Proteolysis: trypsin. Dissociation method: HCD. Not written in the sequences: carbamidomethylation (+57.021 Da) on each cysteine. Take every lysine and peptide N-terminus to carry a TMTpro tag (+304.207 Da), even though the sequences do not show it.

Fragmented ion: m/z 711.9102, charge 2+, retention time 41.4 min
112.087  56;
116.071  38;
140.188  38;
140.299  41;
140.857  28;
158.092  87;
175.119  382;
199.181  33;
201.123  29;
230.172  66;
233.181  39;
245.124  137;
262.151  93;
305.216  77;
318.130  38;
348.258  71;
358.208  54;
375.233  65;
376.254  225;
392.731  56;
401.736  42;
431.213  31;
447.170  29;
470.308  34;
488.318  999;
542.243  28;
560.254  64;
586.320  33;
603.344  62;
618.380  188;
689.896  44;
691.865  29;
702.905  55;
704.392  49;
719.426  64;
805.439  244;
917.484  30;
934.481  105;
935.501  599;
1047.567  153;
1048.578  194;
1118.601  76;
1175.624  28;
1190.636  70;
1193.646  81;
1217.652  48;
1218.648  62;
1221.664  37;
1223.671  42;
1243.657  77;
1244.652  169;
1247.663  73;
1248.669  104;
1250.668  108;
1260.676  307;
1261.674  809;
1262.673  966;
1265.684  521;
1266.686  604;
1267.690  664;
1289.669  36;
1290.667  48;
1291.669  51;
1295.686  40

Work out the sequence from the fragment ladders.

Charge 2+ and m/z 711.9102 put the neutral mass of the precursor at 1421.806 Da.

Stepping through the y ions from the C-terminus, beginning from water plus a proton (19.018):
y1 175.119: +156.101 = R
y2 262.151: +87.032 = S
y3 375.233: +113.082 = L/I
y4 488.318: +113.085 = L/I
y5 603.344: +115.026 = D
y6 704.392: +101.048 = T
y7 805.439: +101.047 = T
y8 934.481: +129.042 = E
y9 1047.567: +113.086 = L/I
From: last y ion; to: whole peptide (MH+); difference: 375.25 = A with the terminal +304.21

b ions, from the N-terminus, starting at a proton (1.007):
b1 376.254: +375.247 = A with the terminal +304.21
b3 618.380: +242.126 = a gap that fits E + L/I (order open)
b4 719.426: +101.046 = T
b6 935.501: +216.075 = a gap that fits D + T, or E + S (order open)
b7 1048.578: +113.077 = L/I
What is left from the last b ion to MH+ less water: 356.22 = an unassigned stretch

The matched peptide reads AIETTDIISR and has a calculated mass of 1421.805 Da. Telling L from I takes more than these masses.

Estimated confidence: 99%
What each peak is: y1 = 175.119 | y2 = 262.151 | y3 = 375.233 | y4 = 488.318 | y5 = 603.344 | y6 = 704.392 | y7 = 805.439 | y8 = 934.481 | y9 = 1047.567 | b1 = 376.254 | b3 = 618.380 | b4 = 719.426 | b6 = 935.501 | b7 = 1048.578 | y1-NH3 = 158.092 | y2-NH3 = 245.124 | y3-NH3 = 358.208 | y4-H2O = 470.308 | y5-NH3 = 586.320 | b6-H2O = 917.484 | a1 = 348.258 | precursor-H2O(2+) = 702.905 | internal IS = 201.123 | internal TTD = 318.130 | internal TTDI = 431.213 | internal ETTD = 447.170 | imm. R-NH3 = 112.087 | whole tag = 305.216